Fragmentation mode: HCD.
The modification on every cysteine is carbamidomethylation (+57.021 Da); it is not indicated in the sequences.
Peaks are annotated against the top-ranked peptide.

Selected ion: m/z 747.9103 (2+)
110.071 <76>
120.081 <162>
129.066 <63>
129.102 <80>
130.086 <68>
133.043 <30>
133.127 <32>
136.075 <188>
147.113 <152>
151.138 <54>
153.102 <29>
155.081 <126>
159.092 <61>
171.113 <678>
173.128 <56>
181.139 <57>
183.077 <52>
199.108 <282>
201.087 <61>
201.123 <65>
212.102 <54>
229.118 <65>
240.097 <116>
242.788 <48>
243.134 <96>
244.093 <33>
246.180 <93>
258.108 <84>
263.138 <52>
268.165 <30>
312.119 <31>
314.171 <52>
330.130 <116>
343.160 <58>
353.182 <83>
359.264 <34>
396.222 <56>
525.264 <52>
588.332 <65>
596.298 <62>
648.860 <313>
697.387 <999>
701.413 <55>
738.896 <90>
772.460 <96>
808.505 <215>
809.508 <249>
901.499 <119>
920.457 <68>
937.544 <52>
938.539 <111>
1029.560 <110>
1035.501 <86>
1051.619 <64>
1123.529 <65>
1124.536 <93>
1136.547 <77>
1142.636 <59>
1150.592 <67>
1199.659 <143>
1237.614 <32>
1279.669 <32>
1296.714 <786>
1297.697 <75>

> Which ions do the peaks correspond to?
129.102 → y(1)-H2O
130.086 → y(1)-NH3
147.113 → y(1)
155.081 → PG internal
171.113 → a(2)
183.077 → EA-H2O internal
199.108 → b(2)
201.087 → EA internal
201.123 → DL-CO internal
229.118 → DL internal
240.097 → QE-H2O internal
246.180 → y(2)
258.108 → QE internal
268.165 → a(3)
314.171 → EAI internal
343.160 → IND internal
353.182 → b(4)
359.264 → y(3)
396.222 → PGLQ internal
525.264 → PGLQE internal
588.332 → y(5)
648.860 → y(12)++
697.387 → y(13)++
701.413 → y(6)
738.896 → precursor-H2O++
772.460 → y(7)
901.499 → y(8)
1029.560 → y(9)
1136.547 → b(11)
1142.636 → y(10)
1199.659 → y(11)
1279.669 → y(12)-NH3
1296.714 → y(12)

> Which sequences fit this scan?
TPPGLQEAINDLVK - near certain, 99%

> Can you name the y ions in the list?
y1, y2, y3, y5, y6, y7, y8, y9, y10, y11, y12 and y13.